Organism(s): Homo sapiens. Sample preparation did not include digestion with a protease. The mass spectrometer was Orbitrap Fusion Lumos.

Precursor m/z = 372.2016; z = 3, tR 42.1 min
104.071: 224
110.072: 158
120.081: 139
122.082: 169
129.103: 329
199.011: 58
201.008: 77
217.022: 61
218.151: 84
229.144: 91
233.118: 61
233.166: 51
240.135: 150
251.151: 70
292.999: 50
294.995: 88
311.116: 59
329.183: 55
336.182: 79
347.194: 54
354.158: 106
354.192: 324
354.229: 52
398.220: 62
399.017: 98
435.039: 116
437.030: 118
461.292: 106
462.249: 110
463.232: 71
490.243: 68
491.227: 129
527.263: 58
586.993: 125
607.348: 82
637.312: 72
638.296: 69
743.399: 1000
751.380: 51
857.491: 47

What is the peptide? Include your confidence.
QELHFIEKA (firm)

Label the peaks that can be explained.
* 218.151 = y(2)
* 347.194 = y(3)
* 607.348 = y(5)
* 857.491 = y(7)
* 329.183 = y(3)-18
* 490.243 = b(4)-18
* 491.227 = b(4)-17
* 637.312 = b(5)-18
* 638.296 = b(5)-17
* 751.380 = b(6)-17
* 398.220 = internal LHF
* 527.263 = internal ELHF
* 110.072 = H immonium
* 120.081 = F immonium

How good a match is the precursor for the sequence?
A theoretical m/z of 372.2012 puts the error at +1.0 ppm.

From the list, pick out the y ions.
y2, y3, y5 and y7.

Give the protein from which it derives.
Endoplasmic reticulum transmembrane helix translocase (ATP13A1, Q9HD20), residues 759 to 767.

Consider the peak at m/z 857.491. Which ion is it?
The peak at m/z 857.491 is assigned to y(7), which represents the last 7 residues (LHFIEKA), charge 1+.